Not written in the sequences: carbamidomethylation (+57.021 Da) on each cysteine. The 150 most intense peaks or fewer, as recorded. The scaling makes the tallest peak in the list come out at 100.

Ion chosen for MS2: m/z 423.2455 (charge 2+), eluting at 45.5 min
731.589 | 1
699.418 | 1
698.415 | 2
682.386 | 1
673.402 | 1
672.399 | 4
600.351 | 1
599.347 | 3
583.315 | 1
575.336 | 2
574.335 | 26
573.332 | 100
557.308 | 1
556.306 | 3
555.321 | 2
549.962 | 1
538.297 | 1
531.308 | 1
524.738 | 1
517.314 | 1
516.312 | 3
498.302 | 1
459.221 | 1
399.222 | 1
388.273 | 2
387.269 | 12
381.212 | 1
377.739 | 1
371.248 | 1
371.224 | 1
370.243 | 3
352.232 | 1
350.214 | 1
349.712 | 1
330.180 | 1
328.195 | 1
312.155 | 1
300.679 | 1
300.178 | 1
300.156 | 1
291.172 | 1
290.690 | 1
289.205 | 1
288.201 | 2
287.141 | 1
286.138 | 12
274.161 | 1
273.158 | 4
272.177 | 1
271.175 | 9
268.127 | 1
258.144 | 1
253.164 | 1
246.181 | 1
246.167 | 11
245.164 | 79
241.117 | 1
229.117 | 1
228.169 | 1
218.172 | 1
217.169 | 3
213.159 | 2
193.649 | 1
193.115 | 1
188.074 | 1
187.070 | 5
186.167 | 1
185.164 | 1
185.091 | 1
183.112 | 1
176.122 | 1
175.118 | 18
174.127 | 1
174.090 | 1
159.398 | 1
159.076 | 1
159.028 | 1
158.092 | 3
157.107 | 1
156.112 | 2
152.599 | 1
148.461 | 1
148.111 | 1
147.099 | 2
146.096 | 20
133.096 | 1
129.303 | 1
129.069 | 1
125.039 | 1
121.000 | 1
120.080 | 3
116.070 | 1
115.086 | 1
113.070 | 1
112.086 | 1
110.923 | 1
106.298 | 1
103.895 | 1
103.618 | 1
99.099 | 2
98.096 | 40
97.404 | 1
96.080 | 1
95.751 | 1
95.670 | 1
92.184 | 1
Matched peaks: 112.086 imm R-NH3, 120.080 imm F, 146.096 a(1), 147.099 a(1) iso1, 157.107 y(1)-H2O, 158.092 y(1)-NH3, 159.076 internal GE-CO, 174.090 b(1), 175.118 y(1), 176.122 y(1) iso1, 185.164 internal VL-CO, 186.167 internal VL-CO iso1, 187.070 internal GE, 188.074 internal GE iso1, 213.159 internal VL, 229.117 internal EV, 245.164 a(2), 246.167 a(2) iso1, 268.127 internal VGE-H2O, 271.175 y(2)-NH3, 272.177 y(2)-NH3 iso1, 273.158 b(2), 274.161 b(2) iso1, 286.138 internal VGE, 287.141 internal VGE iso1, 288.201 y(2), 289.205 y(2) iso1, 330.180 b(3), 370.243 y(3)-NH3, 371.248 y(3)-NH3 iso1, 387.269 y(3), 388.273 y(3) iso1, 399.222 internal GEVL, 459.221 b(4), 498.302 y(4)-H2O, 516.312 y(4), 517.314 y(4) iso1, 555.321 y(5)-H2O, 556.306 y(5)-NH3, 557.308 y(5)-NH3 iso1, 573.332 y(5), 574.335 y(5) iso1, 575.336 y(5) iso2, 672.399 y(6), 673.402 y(6) iso1
Assignment: [Delta:H(2)C(2)]-FVGEVLR
How sure: 70%
Measured neutral mass: 844.476 Da

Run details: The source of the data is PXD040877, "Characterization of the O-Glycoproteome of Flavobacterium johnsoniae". The sample under study is from Flavobacterium johnsoniae UW101. Enzyme: trypsin. The instrument used was Orbitrap Fusion Lumos.